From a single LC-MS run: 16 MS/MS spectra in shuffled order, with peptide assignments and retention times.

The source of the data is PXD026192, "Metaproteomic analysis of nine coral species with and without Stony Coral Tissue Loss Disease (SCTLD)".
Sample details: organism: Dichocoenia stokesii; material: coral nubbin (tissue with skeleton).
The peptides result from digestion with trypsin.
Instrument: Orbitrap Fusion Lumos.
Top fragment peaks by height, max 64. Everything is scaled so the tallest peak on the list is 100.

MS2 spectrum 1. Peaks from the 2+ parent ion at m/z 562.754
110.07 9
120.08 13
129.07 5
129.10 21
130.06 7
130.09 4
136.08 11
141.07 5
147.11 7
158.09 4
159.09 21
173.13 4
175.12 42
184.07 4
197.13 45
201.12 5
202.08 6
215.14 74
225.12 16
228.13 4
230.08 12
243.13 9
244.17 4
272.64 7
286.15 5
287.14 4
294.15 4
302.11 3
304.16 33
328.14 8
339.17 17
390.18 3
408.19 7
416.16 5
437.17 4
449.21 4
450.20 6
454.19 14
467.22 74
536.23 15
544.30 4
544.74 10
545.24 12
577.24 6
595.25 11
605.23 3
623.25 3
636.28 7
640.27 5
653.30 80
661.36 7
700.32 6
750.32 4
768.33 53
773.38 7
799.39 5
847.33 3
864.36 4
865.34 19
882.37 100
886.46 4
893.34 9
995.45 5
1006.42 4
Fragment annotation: 175.12 y1 +R | 304.16 y2 +E | 467.22 y3 +Y | 653.30 y4 +W | 768.33 y5 +D | 882.37 y6 +N | 995.45 y7 +L | 243.13 b2 +EL | 158.09 y1-NH3 | 286.15 y2-H2O | 287.14 y2-NH3 | 449.21 y3-H2O | 450.20 y3-NH3 | 636.28 y4-NH3 | 750.32 y5-H2O | 864.36 y6-H2O | 865.34 y6-NH3 | 225.12 b2-H2O | 339.17 b3-H2O | 454.19 b4-H2O | 640.27 b5-H2O | 215.14 a2 | 202.08 internal ND-CO | 228.13 internal LN | 230.08 internal ND | 302.11 internal DW | 416.16 internal NDW | 136.08 Y immonium | 159.09 W immonium
ID: ELNDWYER 99%
Elution time: 38.0 minutes

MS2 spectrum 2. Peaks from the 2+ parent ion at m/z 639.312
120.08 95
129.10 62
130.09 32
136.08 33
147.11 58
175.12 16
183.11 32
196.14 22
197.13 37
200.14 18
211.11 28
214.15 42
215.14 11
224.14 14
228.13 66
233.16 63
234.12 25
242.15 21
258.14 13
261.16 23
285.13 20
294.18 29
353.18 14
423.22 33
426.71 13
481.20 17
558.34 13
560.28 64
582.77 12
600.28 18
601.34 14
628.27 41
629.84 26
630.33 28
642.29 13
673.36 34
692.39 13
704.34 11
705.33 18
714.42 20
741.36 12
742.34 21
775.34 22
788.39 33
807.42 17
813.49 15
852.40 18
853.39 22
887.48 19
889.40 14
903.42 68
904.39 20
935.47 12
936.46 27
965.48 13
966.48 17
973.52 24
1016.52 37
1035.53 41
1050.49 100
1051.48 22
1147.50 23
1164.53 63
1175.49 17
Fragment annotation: 147.11 y1 +K | 423.22 y3 +FE | 560.28 y4 +H | 673.36 y5 +I | 788.39 y6 +D | 903.42 y7 +D | 1050.49 y8 +F | 1164.53 y9 +N | 582.77 y9^2+ | 228.13 b2 +IN | 129.10 y1-H2O | 130.09 y1-NH3 | 258.14 y2-H2O | 1147.50 y9-NH3 | 211.11 b2-NH3 | 200.14 a2 | 285.13 internal HF | 481.20 internal DDIH | 120.08 F immonium
ID: INFDDIHFEK 99%
Elution time: 42.7 minutes

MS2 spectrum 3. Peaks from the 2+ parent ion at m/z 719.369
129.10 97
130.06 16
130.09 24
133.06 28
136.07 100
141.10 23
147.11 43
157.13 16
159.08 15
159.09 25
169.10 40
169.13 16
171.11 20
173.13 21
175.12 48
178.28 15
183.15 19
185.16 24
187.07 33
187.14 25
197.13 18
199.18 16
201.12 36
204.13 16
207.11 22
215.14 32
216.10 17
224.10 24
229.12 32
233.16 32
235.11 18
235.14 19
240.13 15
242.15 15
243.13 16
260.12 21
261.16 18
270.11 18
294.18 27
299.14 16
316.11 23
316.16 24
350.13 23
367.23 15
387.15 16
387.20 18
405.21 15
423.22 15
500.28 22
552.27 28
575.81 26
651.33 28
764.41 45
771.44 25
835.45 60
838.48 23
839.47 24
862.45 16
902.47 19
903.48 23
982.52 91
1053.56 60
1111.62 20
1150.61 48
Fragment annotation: 147.11 y1 +K | 294.18 y2 +F | 423.22 y3 +E | 552.27 y4 +E | 651.33 y5 +V | 764.41 y6 +L | 835.45 y7 +A | 982.52 y8 +F | 1053.56 y9 +A | 1150.61 y10 +P | 575.81 y10^2+ | 187.07 b2 +EG | 129.10 y1-H2O | 130.09 y1-NH3 | 405.21 y3-H2O | 270.11 b3-H2O | 159.08 a2 | 260.12 a3 | 316.16 internal PAF | 387.20 internal PAFA | 500.28 internal PAFAL
ID: EGTPAFALVEEFK 99%
Elution time: 57.7 minutes

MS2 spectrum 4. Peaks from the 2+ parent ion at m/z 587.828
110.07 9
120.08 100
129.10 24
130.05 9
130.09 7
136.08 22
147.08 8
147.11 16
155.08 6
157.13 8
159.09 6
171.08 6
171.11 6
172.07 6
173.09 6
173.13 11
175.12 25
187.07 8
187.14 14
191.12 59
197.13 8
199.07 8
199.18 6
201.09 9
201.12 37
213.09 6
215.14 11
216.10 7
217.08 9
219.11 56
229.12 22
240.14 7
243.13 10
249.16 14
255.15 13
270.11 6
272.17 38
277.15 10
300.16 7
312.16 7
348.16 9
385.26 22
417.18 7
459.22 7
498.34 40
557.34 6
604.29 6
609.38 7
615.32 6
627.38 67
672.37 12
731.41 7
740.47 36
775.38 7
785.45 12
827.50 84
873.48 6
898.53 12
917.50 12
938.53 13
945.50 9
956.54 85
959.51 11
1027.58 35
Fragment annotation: 175.12 y1 +R | 272.17 y2 +P | 385.26 y3 +I | 498.34 y4 +I | 627.38 y5 +E | 740.47 y6 +L | 827.50 y7 +S | 956.54 y8 +E | 1027.58 y9 +A | 219.11 b2 +FA | 348.16 b3 +E | 255.15 y2-NH3 | 609.38 y5-H2O | 938.53 y8-H2O | 417.18 b4-H2O | 191.12 a2 | 173.09 internal AE-CO | 173.13 internal SL-CO | 199.07 internal ES-H2O | 201.09 internal AE | 201.12 internal SL | 215.14 internal LE-CO | 217.08 internal ES | 243.13 internal LE | 120.08 F immonium
ID: FAESLEIIPR 99%
Elution time: 48.0 minutes

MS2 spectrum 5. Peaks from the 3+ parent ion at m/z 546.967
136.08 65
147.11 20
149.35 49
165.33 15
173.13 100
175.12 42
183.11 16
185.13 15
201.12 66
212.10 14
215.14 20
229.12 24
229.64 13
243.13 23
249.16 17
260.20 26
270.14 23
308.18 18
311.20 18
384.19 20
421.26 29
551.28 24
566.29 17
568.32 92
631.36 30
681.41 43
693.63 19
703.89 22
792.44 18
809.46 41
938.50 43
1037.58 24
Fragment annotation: 175.12 y1 +R | 421.26 y3 +FV | 568.32 y4 +F | 681.41 y5 +L | 809.46 y6 +Q | 938.50 y7 +E | 1037.58 y8 +V | 201.12 b2 +SI | 792.44 y6-NH3 | 183.11 b2-H2O | 384.19 b4-H2O | 173.13 a2 | 229.12 internal VE
ID: SINSSIVEQLFFVR 99%
Elution time: 66.4 minutes

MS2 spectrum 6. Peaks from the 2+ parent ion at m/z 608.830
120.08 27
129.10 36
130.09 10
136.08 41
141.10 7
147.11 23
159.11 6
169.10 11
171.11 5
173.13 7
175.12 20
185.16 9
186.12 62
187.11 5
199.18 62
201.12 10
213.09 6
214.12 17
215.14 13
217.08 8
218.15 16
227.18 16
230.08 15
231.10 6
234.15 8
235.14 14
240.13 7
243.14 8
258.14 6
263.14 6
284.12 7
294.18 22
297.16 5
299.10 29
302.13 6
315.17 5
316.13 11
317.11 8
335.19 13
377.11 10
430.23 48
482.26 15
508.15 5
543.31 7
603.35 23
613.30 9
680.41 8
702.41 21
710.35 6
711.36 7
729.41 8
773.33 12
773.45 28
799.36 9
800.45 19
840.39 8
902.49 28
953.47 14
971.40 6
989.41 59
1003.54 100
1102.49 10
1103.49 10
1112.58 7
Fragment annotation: 175.12 y1 +R | 603.35 y5 | 702.41 y6 +V | 773.45 y7 +A | 902.49 y8 +E | 1003.54 y9 +T | 214.12 b2 +NV | 315.17 b3 +T | 297.16 b3-H2O | 186.12 a2 | 240.13 internal AVS-H2O | 258.14 internal AVS | 284.12 internal TEA-H2O | 302.13 internal TEA
ID: NVTEAVSLVER 99%
Elution time: 39.3 minutes

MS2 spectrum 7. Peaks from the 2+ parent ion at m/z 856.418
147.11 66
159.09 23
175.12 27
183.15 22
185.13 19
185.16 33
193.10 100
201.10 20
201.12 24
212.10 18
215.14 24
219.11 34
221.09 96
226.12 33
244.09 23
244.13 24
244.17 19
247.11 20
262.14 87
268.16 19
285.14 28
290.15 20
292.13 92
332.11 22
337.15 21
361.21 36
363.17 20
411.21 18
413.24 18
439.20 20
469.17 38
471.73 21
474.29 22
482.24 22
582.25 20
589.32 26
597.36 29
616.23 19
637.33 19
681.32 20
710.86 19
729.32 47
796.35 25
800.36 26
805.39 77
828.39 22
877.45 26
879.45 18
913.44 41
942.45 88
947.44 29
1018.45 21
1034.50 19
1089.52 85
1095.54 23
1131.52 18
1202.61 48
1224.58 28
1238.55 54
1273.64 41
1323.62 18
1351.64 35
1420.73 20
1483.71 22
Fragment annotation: 147.11 y1 +K | 262.14 y2 +D | 361.21 y3 +V | 474.29 y4 +I | 589.32 y5 +D | 805.39 y7 +SE | 942.45 y8 +H | 471.73 y8^2+ | 1089.52 y9 +F | 1202.61 y10 +I | 1273.64 y11 +A | 637.33 y11^2+ | 710.86 y12^2+ +F | 221.09 b2 +GY | 292.13 b3 +A | 439.20 b4 +F | 1238.55 b11 | 1351.64 b12 +I | 244.13 y2-H2O | 193.10 a2 | 411.21 a4 | 185.13 internal AI | 219.11 internal AF | 285.14 internal FH | 290.15 internal AFA | 332.11 internal SED | 469.17 internal HSED
ID: GYAFAIFHSEDIVDK 99%
Elution time: 50.7 minutes

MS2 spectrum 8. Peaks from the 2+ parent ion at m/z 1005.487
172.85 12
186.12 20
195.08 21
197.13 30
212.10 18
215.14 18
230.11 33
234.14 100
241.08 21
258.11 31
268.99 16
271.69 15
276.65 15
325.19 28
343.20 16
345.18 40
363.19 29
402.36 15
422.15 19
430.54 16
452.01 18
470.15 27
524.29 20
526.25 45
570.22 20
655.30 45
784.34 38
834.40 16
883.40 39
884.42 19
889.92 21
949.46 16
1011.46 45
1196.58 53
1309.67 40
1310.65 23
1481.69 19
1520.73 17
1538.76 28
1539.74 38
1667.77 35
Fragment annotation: 234.14 y2 +SK | 363.19 y3 +E | 526.25 y4 +Y | 655.30 y5 +E | 784.34 y6 +E | 883.40 y7 +V | 1011.46 y8 +Q | 1196.58 y10 +GK | 1309.67 y11 +L | 1481.69 y13 +GD | 1538.76 y14 +G | 1667.77 y15 +E | 834.40 y15^2+ | 215.14 b2 +LT | 343.20 b3 +Q | 345.18 y3-H2O | 1520.73 y14-H2O | 889.92 y16-NH3^2+ | 197.13 b2-H2O | 325.19 b3-H2O | 186.12 internal GK | 212.10 internal TQ-H2O | 230.11 internal TQ | 258.11 internal QE | 422.15 internal EEY
ID: LTQEGGDLGKQVEEYESK 99%
Elution time: 36.6 minutes

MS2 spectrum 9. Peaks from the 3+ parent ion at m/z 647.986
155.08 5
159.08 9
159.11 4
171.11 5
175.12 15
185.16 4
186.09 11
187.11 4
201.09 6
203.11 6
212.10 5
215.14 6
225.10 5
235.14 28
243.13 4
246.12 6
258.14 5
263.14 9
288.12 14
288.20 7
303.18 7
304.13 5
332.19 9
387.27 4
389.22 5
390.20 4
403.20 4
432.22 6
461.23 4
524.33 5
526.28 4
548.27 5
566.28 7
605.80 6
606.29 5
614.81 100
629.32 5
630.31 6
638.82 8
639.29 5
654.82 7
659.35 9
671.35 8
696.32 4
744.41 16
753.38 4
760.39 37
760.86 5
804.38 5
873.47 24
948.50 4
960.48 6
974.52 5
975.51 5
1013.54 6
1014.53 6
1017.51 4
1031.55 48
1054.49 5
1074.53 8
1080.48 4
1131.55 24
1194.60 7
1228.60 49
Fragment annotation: 175.12 y1 +R | 288.20 y2 +L | 387.27 y3 +V | 524.33 y4 +H | 744.41 y6 +GY | 960.48 y8 +SE | 1017.51 y9 +G | 1074.53 y10 +G | 1131.55 y11 +G | 566.28 y11^2+ | 1228.60 y12 +P | 614.81 y12^2+ | 671.35 y13^2+ +I | 186.09 b3 +GAG | 605.80 y12-H2O^2+ | 606.29 y12-NH3^2+ | 696.32 b8-H2O | 155.08 internal PG | 159.08 internal SA | 201.09 internal AE | 212.10 internal PGG | 215.14 internal EI-CO | 243.13 internal EI | 288.12 internal SAE
ID: GAGQSAEIPGGGSEGYHVLR 99%
Elution time: 34.6 minutes

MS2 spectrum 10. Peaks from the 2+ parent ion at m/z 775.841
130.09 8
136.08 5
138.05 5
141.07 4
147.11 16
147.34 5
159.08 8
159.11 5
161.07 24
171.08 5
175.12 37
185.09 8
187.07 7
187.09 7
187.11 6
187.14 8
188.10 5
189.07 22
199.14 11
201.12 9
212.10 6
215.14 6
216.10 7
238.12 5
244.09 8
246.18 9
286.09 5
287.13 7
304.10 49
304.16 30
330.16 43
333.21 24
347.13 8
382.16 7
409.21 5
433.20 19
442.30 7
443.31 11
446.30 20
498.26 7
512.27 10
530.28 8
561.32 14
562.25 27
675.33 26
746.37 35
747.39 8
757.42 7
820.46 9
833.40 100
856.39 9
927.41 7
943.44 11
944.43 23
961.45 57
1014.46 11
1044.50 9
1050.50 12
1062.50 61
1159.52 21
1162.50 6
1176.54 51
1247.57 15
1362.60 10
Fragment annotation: 175.12 y1 +R | 304.16 y2 +E | 433.20 y3 +E | 562.25 y4 +E | 675.33 y5 +L | 746.37 y6 +A | 833.40 y7 +S | 961.45 y8 +Q | 1062.50 y9 +T | 1176.54 y10 +N | 1247.57 y11 +A | 1362.60 y12 +D | 189.07 b2 +GM | 304.10 b3 +D | 287.13 y2-NH3 | 943.44 y8-H2O | 944.43 y8-NH3 | 1044.50 y9-H2O | 1159.52 y10-NH3 | 286.09 b3-H2O | 161.07 a2 | 141.07 internal SA-H2O | 159.08 internal SA | 187.07 internal DA | 188.10 internal NT-CO | 216.10 internal NT
ID: GMDANTQSALEEER 99%
Elution time: 31.1 minutes

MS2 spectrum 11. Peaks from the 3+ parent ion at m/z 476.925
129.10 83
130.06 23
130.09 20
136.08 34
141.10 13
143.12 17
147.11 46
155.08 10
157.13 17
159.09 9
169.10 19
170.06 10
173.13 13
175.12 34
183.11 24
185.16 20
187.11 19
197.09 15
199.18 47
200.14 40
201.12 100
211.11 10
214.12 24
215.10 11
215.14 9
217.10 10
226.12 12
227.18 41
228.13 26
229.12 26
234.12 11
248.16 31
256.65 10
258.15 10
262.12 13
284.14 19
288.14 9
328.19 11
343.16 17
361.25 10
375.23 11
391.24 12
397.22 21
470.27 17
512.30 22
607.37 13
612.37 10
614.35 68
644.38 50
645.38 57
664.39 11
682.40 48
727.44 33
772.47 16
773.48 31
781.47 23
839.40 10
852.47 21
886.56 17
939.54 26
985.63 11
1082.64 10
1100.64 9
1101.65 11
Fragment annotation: 175.12 y1 +R | 375.23 y3 +LS | 512.30 y4 +H | 256.65 y4^2+ | 682.40 y6 +GI | 781.47 y7 +V | 391.24 y7^2+ | 939.54 y9 +SA | 470.27 y9^2+ | 229.12 b2 +DL | 343.16 b3 +N | 607.37 y5-H2O | 664.39 y6-H2O | 211.11 b2-H2O | 201.12 a2 | 228.13 internal AVG | 258.15 internal SAV
ID: DLNFSAVGIHLSR 99%
Elution time: 50.4 minutes

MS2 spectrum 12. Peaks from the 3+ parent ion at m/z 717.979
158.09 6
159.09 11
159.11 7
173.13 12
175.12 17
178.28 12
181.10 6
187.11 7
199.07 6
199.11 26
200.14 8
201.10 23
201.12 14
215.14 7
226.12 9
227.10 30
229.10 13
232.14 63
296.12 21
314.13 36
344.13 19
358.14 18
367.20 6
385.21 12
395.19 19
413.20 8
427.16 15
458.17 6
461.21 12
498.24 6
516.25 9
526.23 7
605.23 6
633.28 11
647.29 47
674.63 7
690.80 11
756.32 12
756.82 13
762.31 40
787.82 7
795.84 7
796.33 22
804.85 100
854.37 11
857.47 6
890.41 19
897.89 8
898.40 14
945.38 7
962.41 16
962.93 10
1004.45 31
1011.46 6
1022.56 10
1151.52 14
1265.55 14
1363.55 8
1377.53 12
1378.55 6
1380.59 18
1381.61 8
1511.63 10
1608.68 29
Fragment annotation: 175.12 y1 +R | 232.14 y2 +G | 461.21 y4 +ND | 647.29 y5 +W | 762.31 y6 +D | 890.41 y7 +K | 1004.45 y8 +N | 1151.52 y9 +F | 1265.55 y10 +N | 633.28 y10^2+ | 1380.59 y11 +D | 690.80 y11^2+ | 1511.63 y12 +M | 756.32 y12^2+ | 1608.68 y13 +P | 804.85 y13^2+ | 854.37 y14^2+ +V | 897.89 y15^2+ +S | 962.41 y16^2+ +E | 229.10 b2 +MP | 358.14 b3 +E | 158.09 y1-NH3 | 1363.55 y11-NH3 | 795.84 y13-H2O^2+ | 796.33 y13-NH3^2+ | 427.16 b4-H2O | 526.23 b5-H2O | 201.10 a2 | 159.11 internal SV-CO | 187.11 internal SV | 199.11 internal PE-CO | 227.10 internal PE | 296.12 internal PES-H2O | 314.13 internal PES | 344.13 internal PMD | 413.20 internal PESV | 458.17 internal PMDN | 605.23 internal PMDNF | 159.09 W immonium | 756.82 y12^2+ M+1 | 898.40 y15^2+ M+1
ID: MPESVPMDNFNKDWNDGR 99%
Elution time: 44.1 minutes

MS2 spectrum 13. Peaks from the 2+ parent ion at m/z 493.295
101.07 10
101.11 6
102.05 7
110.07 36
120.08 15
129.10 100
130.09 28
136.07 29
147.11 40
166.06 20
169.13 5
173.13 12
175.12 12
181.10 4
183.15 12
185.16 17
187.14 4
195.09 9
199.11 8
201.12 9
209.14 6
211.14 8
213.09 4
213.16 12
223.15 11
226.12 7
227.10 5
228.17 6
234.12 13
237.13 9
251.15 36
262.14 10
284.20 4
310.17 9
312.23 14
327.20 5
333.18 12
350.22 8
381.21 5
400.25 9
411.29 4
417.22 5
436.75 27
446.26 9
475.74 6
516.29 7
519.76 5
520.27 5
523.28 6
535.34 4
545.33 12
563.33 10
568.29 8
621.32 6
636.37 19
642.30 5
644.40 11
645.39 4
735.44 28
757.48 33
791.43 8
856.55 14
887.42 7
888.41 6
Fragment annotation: 147.11 y1 +K | 310.17 y2 +Y | 381.21 y3 +A | 523.28 y5 +AA | 636.37 y6 +L | 735.44 y7 +V | 436.75 y8^2+ +H | 251.15 b2 +IH | 350.22 b3 +V | 129.10 y1-H2O | 130.09 y1-NH3 | 223.15 a2 | 284.20 internal VLA | 327.20 internal LAAA | 101.11 K immonium | 110.07 H immonium | 136.07 Y immonium
ID: IHVLAAAYK 99%
Elution time: 27.6 minutes

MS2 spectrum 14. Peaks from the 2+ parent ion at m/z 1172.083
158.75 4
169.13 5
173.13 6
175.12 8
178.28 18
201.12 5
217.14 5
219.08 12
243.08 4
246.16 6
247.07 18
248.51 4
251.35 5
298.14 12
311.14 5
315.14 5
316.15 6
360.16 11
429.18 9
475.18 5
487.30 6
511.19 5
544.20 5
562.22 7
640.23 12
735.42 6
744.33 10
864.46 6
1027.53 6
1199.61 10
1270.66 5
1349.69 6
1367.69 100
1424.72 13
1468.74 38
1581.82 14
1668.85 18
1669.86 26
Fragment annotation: 175.12 y1 +R | 246.16 y2 +A | 487.30 y5 +AAV | 735.42 y7 +TF | 864.46 y8 +E | 1027.53 y9 +Y | 1199.61 y11 +TA | 1270.66 y12 +A | 1367.69 y13 +P | 1468.74 y14 +T | 1581.82 y15 +L | 1668.85 y16 +S | 247.07 b2 +DM | 360.16 b3 +I | 475.18 b4 +D | 562.22 b5 +S | 1349.69 y13-H2O | 544.20 b5-H2O | 744.33 b7-H2O | 219.08 a2 | 173.13 internal SL-CO | 201.12 internal SL | 298.14 internal IDS-H2O | 316.15 internal IDS | 1669.86 y16 M+1
ID: DMIDSLSLTPATAYETFAAVAR 99%
Elution time: 71.7 minutes

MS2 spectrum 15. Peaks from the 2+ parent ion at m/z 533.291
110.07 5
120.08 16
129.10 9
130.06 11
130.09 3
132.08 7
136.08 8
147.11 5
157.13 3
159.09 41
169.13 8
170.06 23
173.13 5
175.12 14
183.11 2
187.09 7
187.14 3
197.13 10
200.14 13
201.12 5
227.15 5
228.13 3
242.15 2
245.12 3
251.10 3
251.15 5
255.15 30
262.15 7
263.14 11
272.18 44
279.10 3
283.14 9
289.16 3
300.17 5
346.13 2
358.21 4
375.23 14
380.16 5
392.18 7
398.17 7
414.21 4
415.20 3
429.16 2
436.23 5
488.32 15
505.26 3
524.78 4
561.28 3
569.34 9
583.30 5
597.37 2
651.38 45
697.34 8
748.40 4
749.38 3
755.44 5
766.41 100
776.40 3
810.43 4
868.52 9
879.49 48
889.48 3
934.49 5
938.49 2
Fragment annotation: 175.12 y1 +R | 262.15 y2 +S | 375.23 y3 +L | 488.32 y4 +L | 651.38 y5 +Y | 766.41 y6 +D | 879.49 y7 +L | 300.17 b2 +WL | 415.20 b3 +D | 245.12 y2-NH3 | 358.21 y3-NH3 | 748.40 y6-H2O | 749.38 y6-NH3 | 272.18 a2 | 524.78 precursor-NH3^2+ | 173.13 internal LS-CO | 183.11 internal LS-H2O | 201.12 internal LS | 251.10 internal DY-CO | 279.10 internal DY | 392.18 internal LDY | 136.08 Y immonium | 159.09 W immonium
ID: WLDYLLSR 99%
Elution time: 55.2 minutes

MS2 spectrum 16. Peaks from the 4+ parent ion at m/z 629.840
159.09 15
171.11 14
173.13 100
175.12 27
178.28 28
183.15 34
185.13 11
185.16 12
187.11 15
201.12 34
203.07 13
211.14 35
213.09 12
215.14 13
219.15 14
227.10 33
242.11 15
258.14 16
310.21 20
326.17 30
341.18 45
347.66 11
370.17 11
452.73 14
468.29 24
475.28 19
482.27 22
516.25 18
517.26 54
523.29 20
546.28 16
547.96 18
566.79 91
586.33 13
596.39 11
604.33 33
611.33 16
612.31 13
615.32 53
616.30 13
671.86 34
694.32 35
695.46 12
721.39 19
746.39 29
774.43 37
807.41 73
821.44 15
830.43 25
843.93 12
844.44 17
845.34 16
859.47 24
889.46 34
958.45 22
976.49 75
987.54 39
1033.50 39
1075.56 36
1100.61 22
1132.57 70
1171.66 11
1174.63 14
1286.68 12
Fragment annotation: 475.28 y4 | 604.33 y5 +E | 774.43 y7 +GI | 889.46 y8 +D | 976.49 y9 +S | 1075.56 y10 +V | 1174.63 y11 +V | 694.32 b6 | 347.66 b6^2+ | 807.41 b7 +I | 452.73 b8^2+ +P | 1033.50 b9 +E | 517.26 b9^2+ | 1132.57 b10 +V | 566.79 b10^2+ | 615.32 b11^2+ +P | 671.86 b12^2+ +L | 721.39 b13^2+ +V | 258.14 y2-NH3 | 171.11 internal GI | 173.13 internal SL-CO | 183.15 internal IP-CO | 187.11 internal VS | 201.12 internal SL | 203.07 internal SD | 211.14 internal IP | 227.10 internal PE | 310.21 internal VPL | 326.17 internal PEV | 611.33 internal PLVVSD
ID: GHRVDEIPEVPLVVSDGIESLQK 99%
Elution time: 61.3 minutes